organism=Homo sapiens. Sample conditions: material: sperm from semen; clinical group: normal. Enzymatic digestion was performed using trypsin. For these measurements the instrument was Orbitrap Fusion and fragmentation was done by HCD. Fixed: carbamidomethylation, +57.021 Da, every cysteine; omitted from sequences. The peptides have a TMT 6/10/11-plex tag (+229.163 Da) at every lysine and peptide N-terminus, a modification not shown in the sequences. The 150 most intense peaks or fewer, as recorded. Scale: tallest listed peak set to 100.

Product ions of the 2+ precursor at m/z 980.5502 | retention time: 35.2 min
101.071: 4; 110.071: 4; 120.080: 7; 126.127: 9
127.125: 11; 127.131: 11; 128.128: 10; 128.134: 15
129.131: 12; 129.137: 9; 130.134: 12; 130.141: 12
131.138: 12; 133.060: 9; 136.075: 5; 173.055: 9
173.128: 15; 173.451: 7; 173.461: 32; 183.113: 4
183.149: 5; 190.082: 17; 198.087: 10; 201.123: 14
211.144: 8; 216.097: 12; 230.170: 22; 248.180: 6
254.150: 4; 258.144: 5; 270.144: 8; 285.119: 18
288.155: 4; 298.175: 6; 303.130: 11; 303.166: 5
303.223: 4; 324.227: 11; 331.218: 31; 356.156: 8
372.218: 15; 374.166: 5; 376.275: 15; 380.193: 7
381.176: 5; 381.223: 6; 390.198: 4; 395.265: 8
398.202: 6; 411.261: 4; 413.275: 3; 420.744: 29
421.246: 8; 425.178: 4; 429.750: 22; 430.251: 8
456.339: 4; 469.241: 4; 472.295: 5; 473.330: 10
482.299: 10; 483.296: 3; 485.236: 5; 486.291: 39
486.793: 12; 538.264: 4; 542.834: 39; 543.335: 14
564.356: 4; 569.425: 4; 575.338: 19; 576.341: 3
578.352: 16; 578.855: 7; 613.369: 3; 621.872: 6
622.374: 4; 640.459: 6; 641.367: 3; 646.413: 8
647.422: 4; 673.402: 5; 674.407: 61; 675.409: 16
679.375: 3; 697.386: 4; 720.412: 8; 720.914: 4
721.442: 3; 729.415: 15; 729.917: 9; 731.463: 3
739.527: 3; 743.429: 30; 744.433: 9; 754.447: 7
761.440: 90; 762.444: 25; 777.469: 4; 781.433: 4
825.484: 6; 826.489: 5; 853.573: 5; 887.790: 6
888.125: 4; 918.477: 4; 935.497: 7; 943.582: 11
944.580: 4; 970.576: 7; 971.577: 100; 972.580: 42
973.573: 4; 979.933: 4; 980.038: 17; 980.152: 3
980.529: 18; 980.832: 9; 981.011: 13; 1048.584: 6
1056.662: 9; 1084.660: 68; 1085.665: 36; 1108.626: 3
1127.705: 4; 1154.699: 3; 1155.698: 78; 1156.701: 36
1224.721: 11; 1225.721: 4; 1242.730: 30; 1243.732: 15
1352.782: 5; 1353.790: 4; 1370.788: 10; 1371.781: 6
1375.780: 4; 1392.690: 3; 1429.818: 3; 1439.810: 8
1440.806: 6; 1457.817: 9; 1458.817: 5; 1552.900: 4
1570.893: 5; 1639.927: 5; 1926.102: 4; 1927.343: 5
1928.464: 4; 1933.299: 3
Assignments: 133.060 y1; 190.082 y2; 303.166 y3; 390.198 y4; 331.218 b1; 575.338 b3; 674.407 b4; 761.440 b5; 971.577 b7; 1084.660 b8; 1155.698 b9; 1242.730 b10; 1370.788 b11; 1457.817 b12; 1570.893 b13; 173.055 y2-NH3; 743.429 b5-H2O; 1224.721 b10-H2O; 1352.782 b11-H2O; 1439.810 b12-H2O; 1552.900 b13-H2O; 1639.927 b14-H2O; 303.223 a1; 646.413 a4; 943.582 a7; 1056.662 a8; 1127.705 a9; 1429.818 a12; 173.128 int(SL-CO); 183.113 int(SL-H2O); 183.149 int(PL-CO); 198.087 int(SQ-H2O); 201.123 int(SL); 211.144 int(PL); 216.097 int(SQ); 258.144 int(SIG); 270.144 int(SLS-H2O); 285.119 int(SQS-H2O); 288.155 int(SLS); 298.175 int(SPL); 303.130 int(SQS); 324.227 int(PLL); 374.166 int(ASQS); 395.265 int(PLLA); 411.261 int(SPLL); 482.299 int(PLLAS); 641.367 int(PFVSPL); 101.071 Imm-Q; 120.080 Imm-F; 230.170 tag ion; 126.127 reporter; 127.125 reporter; 127.131 reporter; 128.128 reporter; 128.134 reporter; 129.131 reporter; 129.137 reporter; 130.134 reporter; 130.141 reporter; 131.138 reporter; 576.341 b3 M+1; 647.422 a4 M+1; 675.409 b4 M+1; 744.433 b5-H2O M+1; 762.444 b5 M+1; 944.580 a7 M+1; 972.580 b7 M+1; 1085.665 b8 M+1; 1156.701 b9 M+1; 1225.721 b10-H2O M+1; 1243.732 b10 M+1; 1353.790 b11-H2O M+1; 1371.781 b11 M+1; 1440.806 b12-H2O M+1; 1458.817 b12 M+1
First choice: TPFVSPLLASQSLSIGN (near certain, 99%)
Modifications: only the fixed ones | Monoisotopic mass: 1959.0880 Da | Mass error: -1.1 ppm | Explained intensity: 66% | Bond coverage: 14 of 16 | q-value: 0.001 | Observed mass: 1959.086 Da | Cleavage: one end was not made by the enzyme | Stretches of unproven order: P2-F3, P6-L7